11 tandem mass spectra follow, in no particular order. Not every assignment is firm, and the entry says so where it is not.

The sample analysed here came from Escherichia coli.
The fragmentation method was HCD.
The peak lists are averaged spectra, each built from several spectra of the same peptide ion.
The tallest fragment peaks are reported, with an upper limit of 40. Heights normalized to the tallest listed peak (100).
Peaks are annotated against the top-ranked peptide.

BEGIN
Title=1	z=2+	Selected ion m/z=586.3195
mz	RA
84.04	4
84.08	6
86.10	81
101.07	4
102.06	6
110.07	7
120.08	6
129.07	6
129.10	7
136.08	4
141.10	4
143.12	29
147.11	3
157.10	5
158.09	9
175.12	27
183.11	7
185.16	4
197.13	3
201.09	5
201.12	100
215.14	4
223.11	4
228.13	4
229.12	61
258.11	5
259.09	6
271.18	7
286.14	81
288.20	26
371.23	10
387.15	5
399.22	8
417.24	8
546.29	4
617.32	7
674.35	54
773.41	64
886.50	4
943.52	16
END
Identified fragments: y1+ (175.12); y2+ (288.20); y3+ (417.24); y4+ (546.29); y5+ (617.32); y6+ (674.35); y7+ (773.41); y8+ (886.50); y9+ (943.52); b2+ (229.12); b3+ (286.14); b4+ (399.22); y1-NH3+ (158.09); y2-NH3+ (271.18); a2+ (201.12); a4+ (371.23); int. GA-CO (101.07); int. GA (129.07); int. VG-CO (129.10); int. VG (157.10); int. AE (201.09); int. VGA (228.13); int. GAE (258.11); int. EE (259.09); int. GAEE (387.15); imm E-H2O (84.04); imm L/I (86.10); imm E (102.06)
Match: DLGIVGAEELR
Certainty: confident
Lower-ranked matches: none
Mods: none
Elemental formula: C50H86N14O18

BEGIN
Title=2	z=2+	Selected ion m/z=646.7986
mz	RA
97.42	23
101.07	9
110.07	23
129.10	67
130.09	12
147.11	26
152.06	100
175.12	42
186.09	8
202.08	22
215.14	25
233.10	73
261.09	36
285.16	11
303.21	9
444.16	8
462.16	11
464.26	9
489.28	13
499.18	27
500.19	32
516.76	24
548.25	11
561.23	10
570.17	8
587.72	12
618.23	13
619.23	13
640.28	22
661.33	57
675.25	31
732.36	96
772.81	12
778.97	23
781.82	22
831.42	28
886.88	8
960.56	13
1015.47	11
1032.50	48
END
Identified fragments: y1+ (175.12); y2+ (303.21); y4+ (489.28); y6+ (661.33); y7+ (732.36); y8+ (831.42); b4+ (462.16); b5+ (561.23); y10-H2O+ (1015.47); b4-H2O+ (444.16)
Match: C[+57.0215]VSN[+0.9840]VAGDGEKR
Certainty: confident
Lower-ranked matches: none
Mods: carbamidomethylation on C1 and deamidation on N4
Elemental formula: C50H85N17O21S

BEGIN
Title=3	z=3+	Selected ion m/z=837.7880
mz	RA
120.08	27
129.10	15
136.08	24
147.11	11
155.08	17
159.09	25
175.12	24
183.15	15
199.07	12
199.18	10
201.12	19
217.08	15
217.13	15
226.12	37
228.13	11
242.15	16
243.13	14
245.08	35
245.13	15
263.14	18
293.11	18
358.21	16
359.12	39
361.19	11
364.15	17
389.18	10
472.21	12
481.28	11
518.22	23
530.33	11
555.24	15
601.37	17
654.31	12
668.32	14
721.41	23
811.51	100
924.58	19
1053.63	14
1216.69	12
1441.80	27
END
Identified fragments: y1+ (147.11); y6+ (530.33); y7+ (601.37); y9+ (811.51); y10+ (924.58); y11+ (1053.63); y12+ (1216.69); y15+ (1441.80); y15++ (721.41); b2+ (245.08); b3+ (359.12); y1-H2O+ (129.10); y2-NH3+ (201.12); b5-H2O+ (555.24); b6-H2O+ (668.32); a2+ (217.08); int. PG (155.08); int. PGA (226.12); int. NI (228.13); int. GAL (242.15); int. EL (243.13); int. YE (293.11); int. AYE (364.15); int. PGAY (389.18); int. PLAAGA (481.28); int. PGAYE (518.22); imm Y (136.08); imm W (159.09)
Match: DENITIVWVPGAYELPLAAGALAK
Certainty: fairly confident
Lower-ranked matches: none
Mods: none
Elemental formula: C117H183N27O34

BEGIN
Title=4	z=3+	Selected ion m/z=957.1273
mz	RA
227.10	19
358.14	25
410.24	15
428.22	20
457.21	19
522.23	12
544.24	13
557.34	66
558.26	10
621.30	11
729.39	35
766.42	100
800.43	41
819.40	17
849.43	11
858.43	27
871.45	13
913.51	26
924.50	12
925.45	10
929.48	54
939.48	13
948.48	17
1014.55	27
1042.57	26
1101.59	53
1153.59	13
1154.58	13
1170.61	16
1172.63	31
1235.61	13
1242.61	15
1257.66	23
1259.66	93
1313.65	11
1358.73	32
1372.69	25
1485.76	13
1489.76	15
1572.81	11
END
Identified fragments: y5+ (522.23); y6+ (621.30); y22++ (1235.61); y15-H2O++ (800.43); y16-NH3++ (858.43)
Match: DGQVYNIAFEN[+0.9840]GEKVQDLQVVGTC[+57.0215]GK
Certainty: tentative
Lower-ranked matches: DGQVYN[+0.9840]IAFENGEKVQDLQVVGTC[+57.0215]GK (doubtful)

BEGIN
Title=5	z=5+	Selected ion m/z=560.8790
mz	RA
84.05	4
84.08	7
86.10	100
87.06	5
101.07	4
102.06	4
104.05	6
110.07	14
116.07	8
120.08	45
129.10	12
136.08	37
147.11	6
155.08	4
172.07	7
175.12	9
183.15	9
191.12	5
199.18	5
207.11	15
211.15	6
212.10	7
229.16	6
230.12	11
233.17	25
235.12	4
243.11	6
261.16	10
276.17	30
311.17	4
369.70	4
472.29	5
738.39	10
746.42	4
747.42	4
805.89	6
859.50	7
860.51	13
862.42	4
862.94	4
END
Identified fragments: y1+ (175.12); y2+ (276.17); y6+ (738.39); y6++ (369.70); y13++ (805.89); y14++ (862.42); a2+ (207.11); int. GP (155.08); int. GN (172.07); int. PL-CO (183.15); int. PL (211.15); int. GGP (212.10); int. PH (235.12); int. GNA (243.11); imm E-H2O (84.05); imm L/I (86.10); imm N (87.06); imm E (102.06); imm M (104.05); imm H (110.07); imm Y (136.08); y14++ isotope (862.94)
Match: AYYGGPLIGNALSTMREHMPHIDTR
Certainty: tentative
Lower-ranked matches: none

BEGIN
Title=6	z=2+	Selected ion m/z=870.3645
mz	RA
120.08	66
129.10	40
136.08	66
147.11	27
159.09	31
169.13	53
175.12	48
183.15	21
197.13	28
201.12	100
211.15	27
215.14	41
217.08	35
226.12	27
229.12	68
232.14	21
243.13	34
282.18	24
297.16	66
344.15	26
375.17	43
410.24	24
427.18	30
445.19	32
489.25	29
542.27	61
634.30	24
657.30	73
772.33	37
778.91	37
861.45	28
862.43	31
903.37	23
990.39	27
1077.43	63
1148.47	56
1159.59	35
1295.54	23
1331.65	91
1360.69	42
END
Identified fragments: y1+ (175.12); y2+ (232.14); y4+ (542.27); y5+ (657.30); y6+ (772.33); y7+ (903.37); y8+ (990.39); y9+ (1077.43); y10+ (1148.47); y11+ (1295.54); b2+ (229.12); b3+ (344.15); b4+ (445.19); b4-H2O+ (427.18); a2+ (201.12); int. DT (217.08); imm F (120.08); imm Y (136.08)
Match: DLDTFASSMN[+0.9840]DFYGR
Certainty: confident
Lower-ranked matches: none
Mods: deamidation on N10
Elemental formula: C75H106N18O28S

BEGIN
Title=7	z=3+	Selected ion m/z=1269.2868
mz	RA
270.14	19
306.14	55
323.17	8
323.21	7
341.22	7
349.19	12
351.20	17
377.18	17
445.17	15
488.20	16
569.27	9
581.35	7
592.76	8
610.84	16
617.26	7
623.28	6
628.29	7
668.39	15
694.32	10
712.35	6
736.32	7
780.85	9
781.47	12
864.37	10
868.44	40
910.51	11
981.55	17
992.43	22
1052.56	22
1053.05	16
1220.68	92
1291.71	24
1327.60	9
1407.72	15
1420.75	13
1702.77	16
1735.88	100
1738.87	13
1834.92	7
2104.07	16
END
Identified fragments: y5+ (581.35); y6+ (668.39); y7+ (781.47); y8+ (910.51); y9+ (981.55); y12+ (1220.68); y12++ (610.84); y13+ (1291.71); y14+ (1420.75); y17+ (1735.88); y17++ (868.44); y21+ (2104.07); y29++ (1407.72); b3+ (306.14); b4+ (377.18); b7+ (736.32); b8+ (864.37); b9+ (992.43); b17+ (1702.77); a4+ (349.19); int. PAT (270.14); int. PSME (445.17); int. PMMQ (488.20); int. PAQSNA (569.27)
Match: AYAAPMMQQPAQSNAAAPATVPSMEAPAAAEISGHIVR
Certainty: fairly confident
Lower-ranked matches: none
Mods: none
Elemental formula: C163H261N47O52S3

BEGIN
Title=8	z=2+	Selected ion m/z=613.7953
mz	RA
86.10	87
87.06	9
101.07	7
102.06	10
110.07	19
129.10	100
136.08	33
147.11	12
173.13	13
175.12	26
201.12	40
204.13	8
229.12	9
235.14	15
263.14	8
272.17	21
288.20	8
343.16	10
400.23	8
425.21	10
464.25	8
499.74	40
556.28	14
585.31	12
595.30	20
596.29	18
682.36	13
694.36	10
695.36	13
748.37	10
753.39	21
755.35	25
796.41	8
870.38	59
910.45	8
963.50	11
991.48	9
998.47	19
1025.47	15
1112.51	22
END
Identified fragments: y1+ (175.12); y3+ (425.21); y6+ (755.35); y7+ (870.38); y8+ (998.47); y8++ (499.74); y9++ (556.28); b2+ (229.12); a2+ (201.12); int. VY-CO (235.14); int. VY (263.14); imm L/I (86.10); imm Y (136.08)
Match: DLKDC[+57.0215]AVYSR
Certainty: confident
Lower-ranked matches: none
Mods: carbamidomethylation on C5
Elemental formula: C51H83N15O18S

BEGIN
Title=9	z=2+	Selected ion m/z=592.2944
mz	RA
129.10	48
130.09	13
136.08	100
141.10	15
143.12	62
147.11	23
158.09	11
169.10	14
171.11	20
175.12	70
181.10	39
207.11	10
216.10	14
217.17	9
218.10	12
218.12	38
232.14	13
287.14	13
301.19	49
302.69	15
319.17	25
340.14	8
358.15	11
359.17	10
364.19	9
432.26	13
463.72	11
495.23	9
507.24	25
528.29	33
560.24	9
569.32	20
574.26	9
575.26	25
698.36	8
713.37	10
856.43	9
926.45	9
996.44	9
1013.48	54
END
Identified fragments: y1+ (175.12); y2+ (232.14); y3+ (319.17); y4+ (432.26); y5+ (569.32); y6+ (698.36); y9+ (926.45); y9++ (463.72); y10+ (1013.48); y10++ (507.24); b2+ (171.11); y1-NH3+ (158.09); y10-NH3+ (996.44); a2+ (143.12)
Match: AVSGGNEHISGR
Certainty: confident
Lower-ranked matches: none
Mods: none
Elemental formula: C47H78N18O18

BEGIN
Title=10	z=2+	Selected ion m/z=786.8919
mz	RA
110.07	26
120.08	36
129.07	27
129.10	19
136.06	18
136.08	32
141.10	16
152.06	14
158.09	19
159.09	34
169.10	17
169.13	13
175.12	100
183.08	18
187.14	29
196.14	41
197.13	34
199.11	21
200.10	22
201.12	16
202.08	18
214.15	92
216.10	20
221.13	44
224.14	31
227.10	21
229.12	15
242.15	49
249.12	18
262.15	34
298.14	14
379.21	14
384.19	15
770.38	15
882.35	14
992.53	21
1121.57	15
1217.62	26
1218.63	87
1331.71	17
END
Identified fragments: y1+ (175.12); b2+ (200.10); y1-NH3+ (158.09); b2-NH3+ (183.08); imm W (159.09)
Match: AQWNSNIQELVN[+0.9840]R
Certainty: doubtful
Lower-ranked matches: AQWN[+0.9840]SNIQELVNR (doubtful); AQWNSN[+0.9840]IQELVNR (doubtful)

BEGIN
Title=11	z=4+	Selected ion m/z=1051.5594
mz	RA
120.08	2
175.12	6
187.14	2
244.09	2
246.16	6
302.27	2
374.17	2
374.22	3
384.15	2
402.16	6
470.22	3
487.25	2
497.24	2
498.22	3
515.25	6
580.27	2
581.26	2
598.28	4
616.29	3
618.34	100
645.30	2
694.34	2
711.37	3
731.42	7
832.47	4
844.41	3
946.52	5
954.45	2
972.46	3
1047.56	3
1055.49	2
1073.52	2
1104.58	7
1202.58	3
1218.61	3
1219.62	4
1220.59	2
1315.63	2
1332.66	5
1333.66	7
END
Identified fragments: y1+ (175.12); y2+ (246.16); y3+ (374.22); y5+ (618.34); y6+ (731.42); y7+ (832.47); y8+ (946.52); y9+ (1047.56); y10+ (1104.58); y11+ (1218.61); y12+ (1332.66); y12-NH3+ (1315.63); int. DGA (244.09); int. GTNT (374.17); imm F (120.08); y11+ isotope (1219.62); y12+ isotope (1333.66)
Match: ATKVGVQILDRTGAALALDGATFSAQTTLNNGTNTIPFQAR
Certainty: fairly confident
Lower-ranked matches: none
Mods: none
Elemental formula: C182H300N54O60